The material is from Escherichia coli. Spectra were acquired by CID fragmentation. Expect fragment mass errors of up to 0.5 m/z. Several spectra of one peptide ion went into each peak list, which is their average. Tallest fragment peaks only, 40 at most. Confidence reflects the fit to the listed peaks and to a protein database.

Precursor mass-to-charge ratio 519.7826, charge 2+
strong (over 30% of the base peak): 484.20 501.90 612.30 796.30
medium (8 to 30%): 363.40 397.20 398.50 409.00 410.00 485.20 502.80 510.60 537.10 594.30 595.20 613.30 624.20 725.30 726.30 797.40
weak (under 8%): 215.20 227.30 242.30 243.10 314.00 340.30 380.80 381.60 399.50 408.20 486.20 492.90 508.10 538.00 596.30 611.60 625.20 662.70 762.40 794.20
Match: ELALQSGLAH 99%
Modifications: none
Theoretical neutral mass: 1037.5506 Da
Protein match: Pyruvate kinase I (pykF, P0AD61)
Protein positions: 435-444
Matched peaks:
340.30,y3
397.20,y4
484.20,y5
612.30,y6
725.30,y7
363.40,y7²⁺
796.30,y8
243.10,b2
314.00,b3
594.30,y6-H2O
595.20,y6-NH3
215.20,a2
510.60,p-H2O²⁺
485.20,y5+i
596.30,y6-NH3+i
613.30,y6+i
726.30,y7+i
797.40,y8+i